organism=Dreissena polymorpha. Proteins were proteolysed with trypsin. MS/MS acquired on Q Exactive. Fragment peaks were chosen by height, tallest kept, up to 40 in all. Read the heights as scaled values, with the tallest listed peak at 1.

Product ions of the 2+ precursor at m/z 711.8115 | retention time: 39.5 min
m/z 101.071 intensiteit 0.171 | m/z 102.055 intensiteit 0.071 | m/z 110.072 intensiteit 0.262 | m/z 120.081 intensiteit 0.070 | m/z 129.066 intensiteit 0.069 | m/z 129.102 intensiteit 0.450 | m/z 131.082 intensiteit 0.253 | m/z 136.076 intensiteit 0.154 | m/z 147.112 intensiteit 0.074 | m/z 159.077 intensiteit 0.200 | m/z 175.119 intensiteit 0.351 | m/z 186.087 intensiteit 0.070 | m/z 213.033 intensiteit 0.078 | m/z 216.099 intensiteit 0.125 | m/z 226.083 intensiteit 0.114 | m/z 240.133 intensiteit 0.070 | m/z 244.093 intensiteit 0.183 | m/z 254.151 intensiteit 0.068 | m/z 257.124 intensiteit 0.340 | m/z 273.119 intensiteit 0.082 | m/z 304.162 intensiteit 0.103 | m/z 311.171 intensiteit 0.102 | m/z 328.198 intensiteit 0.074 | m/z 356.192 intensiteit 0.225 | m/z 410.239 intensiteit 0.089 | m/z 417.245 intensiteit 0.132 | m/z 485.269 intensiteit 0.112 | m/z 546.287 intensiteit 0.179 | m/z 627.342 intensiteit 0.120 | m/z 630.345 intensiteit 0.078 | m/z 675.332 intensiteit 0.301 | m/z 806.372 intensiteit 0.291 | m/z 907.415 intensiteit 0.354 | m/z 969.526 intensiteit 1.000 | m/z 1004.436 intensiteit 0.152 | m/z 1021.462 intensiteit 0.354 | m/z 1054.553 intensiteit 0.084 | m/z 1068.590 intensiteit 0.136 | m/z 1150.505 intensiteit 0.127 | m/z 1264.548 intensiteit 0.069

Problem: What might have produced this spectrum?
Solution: SANENTMEELER (prob. 99%)

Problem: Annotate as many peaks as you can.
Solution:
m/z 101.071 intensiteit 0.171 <unknown> | m/z 102.055 intensiteit 0.071 <imm. E> | m/z 110.072 intensiteit 0.262 <unknown> | m/z 120.081 intensiteit 0.070 <unknown> | m/z 129.066 intensiteit 0.069 <unknown> | m/z 129.102 intensiteit 0.450 <unknown> | m/z 131.082 intensiteit 0.253 <a2> | m/z 136.076 intensiteit 0.154 <unknown> | m/z 147.112 intensiteit 0.074 <unknown> | m/z 159.077 intensiteit 0.200 <b2> | m/z 175.119 intensiteit 0.351 <y1> | m/z 186.087 intensiteit 0.070 <internal AN> | m/z 213.033 intensiteit 0.078 <unknown> | m/z 216.099 intensiteit 0.125 <internal NT> | m/z 226.083 intensiteit 0.114 <internal NE-H2O> | m/z 240.133 intensiteit 0.070 <unknown> | m/z 244.093 intensiteit 0.183 <internal NE> | m/z 254.151 intensiteit 0.068 <unknown> | m/z 257.124 intensiteit 0.340 <unknown> | m/z 273.119 intensiteit 0.082 <b3> | m/z 304.162 intensiteit 0.103 <y2> | m/z 311.171 intensiteit 0.102 <unknown> | m/z 328.198 intensiteit 0.074 <unknown> | m/z 356.192 intensiteit 0.225 <unknown> | m/z 410.239 intensiteit 0.089 <unknown> | m/z 417.245 intensiteit 0.132 <y3> | m/z 485.269 intensiteit 0.112 <unknown> | m/z 546.287 intensiteit 0.179 <y4> | m/z 627.342 intensiteit 0.120 <unknown> | m/z 630.345 intensiteit 0.078 <unknown> | m/z 675.332 intensiteit 0.301 <y5> | m/z 806.372 intensiteit 0.291 <y6> | m/z 907.415 intensiteit 0.354 <y7> | m/z 969.526 intensiteit 1.000 <unknown> | m/z 1004.436 intensiteit 0.152 <y8-NH3> | m/z 1021.462 intensiteit 0.354 <y8> | m/z 1054.553 intensiteit 0.084 <unknown> | m/z 1068.590 intensiteit 0.136 <unknown> | m/z 1150.505 intensiteit 0.127 <y9> | m/z 1264.548 intensiteit 0.069 <y10>
Looks chimeric with: AGQVVPGYGHAVLR [z=2] - b2 129.066, b3 257.124, b4 356.192, y9 969.526, y10 1068.590